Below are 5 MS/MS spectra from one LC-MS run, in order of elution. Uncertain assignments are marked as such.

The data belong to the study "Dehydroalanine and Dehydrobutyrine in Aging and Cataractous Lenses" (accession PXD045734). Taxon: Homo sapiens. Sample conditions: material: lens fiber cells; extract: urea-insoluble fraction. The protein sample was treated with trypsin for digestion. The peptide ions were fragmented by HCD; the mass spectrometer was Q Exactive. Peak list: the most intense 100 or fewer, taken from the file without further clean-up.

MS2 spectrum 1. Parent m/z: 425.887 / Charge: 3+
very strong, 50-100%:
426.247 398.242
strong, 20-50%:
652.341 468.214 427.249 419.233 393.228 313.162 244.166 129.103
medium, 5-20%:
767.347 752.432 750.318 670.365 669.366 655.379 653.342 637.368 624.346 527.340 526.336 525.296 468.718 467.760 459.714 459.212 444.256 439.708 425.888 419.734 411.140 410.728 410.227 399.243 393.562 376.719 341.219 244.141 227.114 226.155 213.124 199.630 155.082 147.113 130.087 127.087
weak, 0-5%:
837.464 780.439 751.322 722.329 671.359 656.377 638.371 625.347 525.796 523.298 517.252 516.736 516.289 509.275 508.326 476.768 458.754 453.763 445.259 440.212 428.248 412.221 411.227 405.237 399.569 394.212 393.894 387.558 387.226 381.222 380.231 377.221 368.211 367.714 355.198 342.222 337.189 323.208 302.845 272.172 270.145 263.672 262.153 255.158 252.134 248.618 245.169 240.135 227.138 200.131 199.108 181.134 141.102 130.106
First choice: SRS(ph)LPEKGPPK - near certain
Ions assigned: 147.113 (y1 +K), 244.166 (y2 +P), 341.219 (y3 +P), 398.242 (y4 +G), 526.336 (y5 +K), 263.672 (y5²⁺), 655.379 (y6 +E), 752.432 (y7 +P), 376.719 (y7²⁺), 244.141 (b2 +SR), 411.140 (b3 +S(ph)), 750.318 (b6 +LPE), 439.708 (b7²⁺ +K), 129.103 (y1-H2O), 130.087 (y1-NH3), 226.155 (y2-H2O), 227.138 (y2-NH3), 323.208 (y3-H2O), 380.231 (y4-H2O), 255.158 (y5-NH3²⁺), 637.368 (y6-H2O), 367.714 (y7-H2O²⁺), 227.114 (b2-NH3), 313.162 (b3-H3PO4), 523.298 (b5-H3PO4), 262.153 (b5-H3PO4²⁺), 652.341 (b6-H3PO4), 780.439 (b7-H3PO4), 837.464 (b8-H3PO4), 419.233 (b8-H3PO4²⁺), 459.212 (b8-H2O²⁺), 467.760 (b9-H3PO4²⁺), 516.289 (b10-H3PO4²⁺), 722.329 (a6), 393.228 (parent-H3PO4³⁺), 425.888 (parent³⁺), 127.087 (internal GP-CO), 155.082 (internal GP), 252.134 (internal GPP), 337.189 (internal PEK-H2O), 355.198 (internal PEK), 412.221 (internal PEKG), 509.275 (internal PEKGP), 130.106 (y1-H2O M+1), 245.169 (y2 M+1), 342.222 (y3 M+1), 377.221 (y7²⁺ M+1), 393.562 (parent-H3PO4³⁺ M+1), 393.894 (parent-H3PO4³⁺ M+2), 399.243 (y4 M+1), 419.734 (b8-H3PO4²⁺ M+1), 440.212 (b7²⁺ M+1), 459.714 (b8-H2O²⁺ M+1), 527.340 (y5 M+1), 638.371 (y6-H2O M+1), 653.342 (b6-H3PO4 M+1), 656.377 (y6 M+1), 751.322 (b6 M+1)

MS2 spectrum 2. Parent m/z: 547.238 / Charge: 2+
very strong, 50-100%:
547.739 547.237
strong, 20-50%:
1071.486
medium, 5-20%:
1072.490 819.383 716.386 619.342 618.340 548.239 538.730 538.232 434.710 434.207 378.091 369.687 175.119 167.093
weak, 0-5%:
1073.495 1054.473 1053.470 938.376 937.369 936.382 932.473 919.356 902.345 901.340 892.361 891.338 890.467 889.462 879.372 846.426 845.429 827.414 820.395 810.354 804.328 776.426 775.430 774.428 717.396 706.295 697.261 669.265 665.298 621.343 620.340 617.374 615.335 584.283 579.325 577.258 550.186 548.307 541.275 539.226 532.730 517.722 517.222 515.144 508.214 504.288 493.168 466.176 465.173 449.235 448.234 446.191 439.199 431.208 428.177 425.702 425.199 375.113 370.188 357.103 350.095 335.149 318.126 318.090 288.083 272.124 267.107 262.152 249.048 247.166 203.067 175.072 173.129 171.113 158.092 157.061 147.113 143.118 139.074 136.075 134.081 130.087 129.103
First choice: ARC(cam)EE(cam)ESR - long shot or ARC(cam)EEE(cam)SR - long shot
Ions assigned, assuming the first: 175.119 (y1 +R), 262.152 (y2 +S), 577.258 (y4 +E(cam)E), 706.295 (y5 +E), 517.222 (b4), 919.356 (b7 +E(cam)ES), 158.092 (y1-NH3), 901.340 (b7-H2O), 538.232 (parent-H2O²⁺), 538.730 (parent-NH3²⁺), 547.237 (parent²⁺), 547.739 (parent²⁺ M+1), 548.239 (parent²⁺ M+2), 902.345 (b7-H2O M+1)

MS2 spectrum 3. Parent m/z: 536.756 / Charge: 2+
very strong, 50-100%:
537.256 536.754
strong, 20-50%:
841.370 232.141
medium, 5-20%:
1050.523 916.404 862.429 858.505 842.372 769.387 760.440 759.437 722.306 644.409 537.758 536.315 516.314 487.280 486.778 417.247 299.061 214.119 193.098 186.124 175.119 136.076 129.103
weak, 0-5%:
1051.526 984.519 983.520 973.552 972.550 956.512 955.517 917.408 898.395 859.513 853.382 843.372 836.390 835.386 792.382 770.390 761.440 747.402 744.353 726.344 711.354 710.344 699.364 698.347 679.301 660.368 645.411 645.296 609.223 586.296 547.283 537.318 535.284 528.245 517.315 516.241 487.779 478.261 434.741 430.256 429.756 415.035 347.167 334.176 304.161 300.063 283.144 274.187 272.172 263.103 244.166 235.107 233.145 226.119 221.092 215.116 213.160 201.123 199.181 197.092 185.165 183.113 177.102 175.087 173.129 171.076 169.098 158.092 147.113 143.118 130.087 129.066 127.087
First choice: GYILQEDGR plus a sodium ion in place of a proton (+21.982 Da), site not determined - very likely
Ions assigned: 175.119 (y1 +R), 232.141 (y2 +G), 347.167 (y3 +D), 221.092 (b2 +GY), 334.176 (b3 +I), 726.344 (b6 +LQE(na)), 841.370 (b7 +D), 898.395 (b8 +G), 158.092 (y1-NH3), 215.116 (y2-NH3), 609.223 (y5-NH3), 722.306 (y6-NH3), 835.386 (y7-NH3), 193.098 (a2), 698.347 (a6), 528.245 (parent-NH3²⁺), 536.754 (parent²⁺), 136.076 (immonium Y), 233.145 (y2 M+1), 537.256 (parent²⁺ M+1), 537.758 (parent²⁺ M+2), 836.390 (y7-NH3 M+1), 842.372 (b7 M+1), 843.372 (b7 M+2)

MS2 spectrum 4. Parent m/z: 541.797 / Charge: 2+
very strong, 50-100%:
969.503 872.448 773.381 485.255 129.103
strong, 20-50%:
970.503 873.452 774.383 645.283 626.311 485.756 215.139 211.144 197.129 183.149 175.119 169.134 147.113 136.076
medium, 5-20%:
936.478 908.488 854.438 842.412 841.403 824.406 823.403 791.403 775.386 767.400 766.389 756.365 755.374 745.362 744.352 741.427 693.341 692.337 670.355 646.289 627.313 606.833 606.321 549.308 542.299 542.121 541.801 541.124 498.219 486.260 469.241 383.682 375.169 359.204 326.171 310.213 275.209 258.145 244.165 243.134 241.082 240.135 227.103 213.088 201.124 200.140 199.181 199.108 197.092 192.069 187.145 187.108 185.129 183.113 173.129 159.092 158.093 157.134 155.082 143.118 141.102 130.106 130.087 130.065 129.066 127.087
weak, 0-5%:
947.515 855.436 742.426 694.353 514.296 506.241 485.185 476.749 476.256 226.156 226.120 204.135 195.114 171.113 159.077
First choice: LPVFSLQEK with a sodium ion in place of a proton (+21.982 Da); the site is not settled - very likely
Ions assigned: 147.113 (y1 +K), 626.311 (y5), 773.381 (y6 +F), 872.448 (y7 +V), 969.503 (y8 +P), 485.255 (y8²⁺), 211.144 (b2 +LP), 310.213 (b3 +V), 936.478 (b8), 129.103 (y1-H2O), 130.087 (y1-NH3), 755.374 (y6-H2O), 854.438 (y7-H2O), 183.149 (a2), 908.488 (a8), 541.801 (parent²⁺), 169.134 (internal PV-CO), 173.129 (internal SL-CO), 183.113 (internal SL-H2O), 197.129 (internal PV), 201.124 (internal SL), 130.106 (y1-H2O M+1), 485.756 (y8²⁺ M+1), 486.260 (y8²⁺ M+2), 542.299 (parent²⁺ M+1), 627.313 (y5 M+1), 774.383 (y6 M+1), 775.386 (y6 M+2), 855.436 (y7-H2O M+1), 873.452 (y7 M+1), 970.503 (y8 M+1)

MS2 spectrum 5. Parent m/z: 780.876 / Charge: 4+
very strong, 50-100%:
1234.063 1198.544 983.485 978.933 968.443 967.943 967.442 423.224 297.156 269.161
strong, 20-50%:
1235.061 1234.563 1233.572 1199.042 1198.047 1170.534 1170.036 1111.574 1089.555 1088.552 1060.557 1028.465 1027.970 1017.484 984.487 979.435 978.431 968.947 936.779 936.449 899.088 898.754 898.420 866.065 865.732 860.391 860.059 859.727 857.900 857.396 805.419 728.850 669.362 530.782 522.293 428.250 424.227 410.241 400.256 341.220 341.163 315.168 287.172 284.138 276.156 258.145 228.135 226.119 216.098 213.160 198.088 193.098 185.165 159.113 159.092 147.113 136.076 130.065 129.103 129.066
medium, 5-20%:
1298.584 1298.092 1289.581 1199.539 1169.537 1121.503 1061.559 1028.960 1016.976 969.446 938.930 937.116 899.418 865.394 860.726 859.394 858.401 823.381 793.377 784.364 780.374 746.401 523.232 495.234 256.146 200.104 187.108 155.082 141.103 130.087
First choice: no reliable match